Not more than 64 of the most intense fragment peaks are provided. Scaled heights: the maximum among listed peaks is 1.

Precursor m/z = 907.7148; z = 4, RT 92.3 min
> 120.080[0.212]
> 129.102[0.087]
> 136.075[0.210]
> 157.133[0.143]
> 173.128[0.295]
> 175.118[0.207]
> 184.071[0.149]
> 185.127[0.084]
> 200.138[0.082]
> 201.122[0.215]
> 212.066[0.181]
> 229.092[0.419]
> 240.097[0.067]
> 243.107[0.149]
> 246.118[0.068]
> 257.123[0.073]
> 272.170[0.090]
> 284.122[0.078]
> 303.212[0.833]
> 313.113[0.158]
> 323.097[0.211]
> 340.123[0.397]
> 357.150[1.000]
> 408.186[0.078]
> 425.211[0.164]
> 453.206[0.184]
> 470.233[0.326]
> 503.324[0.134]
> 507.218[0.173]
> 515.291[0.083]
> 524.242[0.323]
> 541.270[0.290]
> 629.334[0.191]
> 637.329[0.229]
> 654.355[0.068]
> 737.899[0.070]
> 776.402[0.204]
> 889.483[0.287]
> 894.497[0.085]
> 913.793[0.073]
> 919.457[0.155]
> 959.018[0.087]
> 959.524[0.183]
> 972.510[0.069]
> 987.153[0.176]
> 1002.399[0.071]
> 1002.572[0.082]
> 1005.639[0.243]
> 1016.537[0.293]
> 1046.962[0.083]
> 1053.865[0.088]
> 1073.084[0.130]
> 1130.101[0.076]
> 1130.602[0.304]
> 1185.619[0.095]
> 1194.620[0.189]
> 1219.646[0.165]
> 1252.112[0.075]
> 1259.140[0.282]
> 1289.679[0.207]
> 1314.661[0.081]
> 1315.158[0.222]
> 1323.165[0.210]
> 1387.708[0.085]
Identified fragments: 175.118 (y(1)), 303.212 (y(2)), 515.291 (y(4)), 629.334 (y(5)), 776.402 (y(6)), 889.483 (y(7)), 1002.572 (y(8)), 1289.679 (y(11)), 737.899 (y(12)^2), 894.497 (y(15)^2), 959.018 (y(16)^2), 1016.537 (y(17)^2), 1073.084 (y(18)^2), 1130.101 (y(19)^2), 1194.620 (y(20)^2), 1259.140 (y(21)^2), 1323.165 (y(22)^2), 229.092 (b(2)), 357.150 (b(3)), 470.233 (b(4)), 541.270 (b(5)), 654.355 (b(6)), 1185.619 (y(20)-H2O^2), 1314.661 (y(22)-NH3^2), 212.066 (b(2)-NH3), 340.123 (b(3)-NH3), 453.206 (b(4)-NH3), 524.242 (b(5)-NH3), 637.329 (b(6)-NH3), 157.133 (int IA-CO), 173.128 (int IS-CO), 185.127 (int IA), 201.122 (int IS), 243.107 (int NQ), 257.123 (int QQ), 120.080 (imm. F), 959.524 (y(16)^2 isotope), 1315.158 (y(22)-NH3^2 isotope)
Candidate sequences:
1. NNQIAISNQQEENLDESILK[+57.0215]ASELLFNPDKR: probable, 90%
Mods: carbamidomethylation on K20 | Molecular formula: C154H251N45O56 | Precursor error: +3.4 ppm | Backbone bonds with an ion: 22 of 30 | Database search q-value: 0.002 | Protein's organism: Saccharomyces cerevisiae | Residues the ladder does not order: S7-Q9, S17-L19, A21-E23, P28-D29

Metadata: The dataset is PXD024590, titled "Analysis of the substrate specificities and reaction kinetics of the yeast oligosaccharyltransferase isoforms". This one is from Saccharomyces cerevisiae. Protease: trypsin. Mass spectrometer: Q Exactive. Fragmentation method: HCD.